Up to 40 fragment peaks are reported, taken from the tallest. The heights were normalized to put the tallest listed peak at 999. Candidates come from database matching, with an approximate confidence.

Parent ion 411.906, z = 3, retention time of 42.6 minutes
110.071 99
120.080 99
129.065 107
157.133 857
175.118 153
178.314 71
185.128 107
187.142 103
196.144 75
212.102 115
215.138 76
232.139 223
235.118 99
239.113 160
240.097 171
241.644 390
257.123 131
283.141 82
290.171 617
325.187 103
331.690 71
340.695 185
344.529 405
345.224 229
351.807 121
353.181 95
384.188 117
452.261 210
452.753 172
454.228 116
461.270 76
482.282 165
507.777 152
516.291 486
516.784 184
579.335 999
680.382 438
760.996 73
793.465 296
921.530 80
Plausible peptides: {"ALQQITPHLGR": "high, 99%"}
Molecular formula: C54H92N18O15; Calculated mass: 1232.6990 Da; Share of listed intensity explained: 76%; Cleavages seen: 9 of 10; Neutral mass: 1232.696 Da; Residues whose order the peaks leave open: A1-L2
Annotated peaks: {"y5": 579.335, "a2": 157.133, "y5^2": 290.171, "y9-H2O^2": 516.291, "y6": 680.382, "y4^2": 241.644, "y7": 793.465, "y3": 345.224, "y2": 232.139, "y8-H2O^2": 452.261, "y6^2": 340.695, "y9-NH3^2": 516.784, "y8-NH3^2": 452.753, "y4": 482.282, "y1": 175.118, "internal-QQ": 257.123, "b2": 185.128, "internal-IT-CO": 187.142, "imm H": 110.071, "internal-PH": 235.118, "y8": 921.530, "y8^2": 461.270, "internal-IT": 215.138, "y6-H2O^2": 331.690}

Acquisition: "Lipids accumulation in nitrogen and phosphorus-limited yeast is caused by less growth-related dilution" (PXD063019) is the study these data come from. Species listed for the study: Yarrowia lipolytica and Rhodotorula toruloides. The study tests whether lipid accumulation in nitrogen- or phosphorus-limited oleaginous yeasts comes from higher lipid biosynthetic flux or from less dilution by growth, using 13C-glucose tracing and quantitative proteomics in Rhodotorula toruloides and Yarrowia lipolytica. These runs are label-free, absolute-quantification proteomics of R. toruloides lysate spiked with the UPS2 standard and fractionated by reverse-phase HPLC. Recorded for this sample: strain: IFO0880; material: cells; method: label-free data-dependent acquisition, Orbitrap Fusion Lumos. The sample was digested using trypsin. Fragmentation type: HCD.